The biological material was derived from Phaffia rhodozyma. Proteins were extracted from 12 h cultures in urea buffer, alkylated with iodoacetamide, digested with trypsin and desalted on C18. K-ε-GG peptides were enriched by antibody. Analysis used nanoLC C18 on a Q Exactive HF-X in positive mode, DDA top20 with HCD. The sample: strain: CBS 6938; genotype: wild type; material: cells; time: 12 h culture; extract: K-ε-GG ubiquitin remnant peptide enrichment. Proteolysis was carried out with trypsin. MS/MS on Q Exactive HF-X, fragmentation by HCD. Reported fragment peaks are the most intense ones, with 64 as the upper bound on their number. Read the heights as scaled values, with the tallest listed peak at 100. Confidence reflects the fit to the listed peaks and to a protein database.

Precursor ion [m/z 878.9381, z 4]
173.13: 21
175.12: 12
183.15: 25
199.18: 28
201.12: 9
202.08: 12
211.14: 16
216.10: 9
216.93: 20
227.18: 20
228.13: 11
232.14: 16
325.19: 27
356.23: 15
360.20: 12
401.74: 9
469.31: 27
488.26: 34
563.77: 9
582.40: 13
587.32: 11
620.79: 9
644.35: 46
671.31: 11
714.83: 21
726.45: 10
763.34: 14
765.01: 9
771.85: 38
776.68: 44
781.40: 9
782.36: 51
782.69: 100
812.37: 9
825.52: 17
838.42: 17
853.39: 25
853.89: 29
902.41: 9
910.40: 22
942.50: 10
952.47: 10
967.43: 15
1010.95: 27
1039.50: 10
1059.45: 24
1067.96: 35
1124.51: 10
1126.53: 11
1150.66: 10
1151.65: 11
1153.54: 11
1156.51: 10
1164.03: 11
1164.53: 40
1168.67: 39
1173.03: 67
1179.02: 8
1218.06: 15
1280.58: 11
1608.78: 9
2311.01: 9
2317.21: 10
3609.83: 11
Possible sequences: {"LLK(+114.04)LGSVQSGAPLNSNNYNSTNSSNGHGVGAQGR": "99%"}
Modifications: a diglycine remnant of ubiquitin on K3 | Chemical formula: C144H234N50O53 | Precursor error: +2.3 ppm | Matched intensity: 82% | From protein: Ribosome maturation protein SBDS, N-terminal (A0A0F7SKA2) | Residues: 85-118 | Species: Phaffia rhodozyma
Assigned peaks:
782.69  y23+++ iso1
1173.03  y23++
782.36  y23+++
644.35  y7
1164.53  y23-NH3++
1168.67  b11
771.85  y16++
1067.96  y21++
488.26  y5
853.89  y17++ iso1
199.18  a2
469.31  b3
1010.95  y20++
325.19  internal PLN
183.15  internal PL-CO
853.39  y17++
1059.45  y21-NH3++
910.40  y18++
714.83  y15++
227.18  b2
825.52  b7
838.42  y9
211.14  internal PL
232.14  y2
967.43  y19++
356.23  internal LK(+114.04)
763.34  y16-NH3++
582.40  b4
360.20  y3
202.08  internal NS
175.12  y1
671.31  y14++
587.32  y6
1280.58  y26++
1164.03  y23-H2O++
1126.53  y12
1151.65  b11-H2O iso1
228.13  internal VQ
1124.51  y22++
1039.50  y11
1150.66  b11-H2O
726.45  b6
952.47  y10
620.79  y13++
216.10  internal QS
563.77  y12++
781.40  y8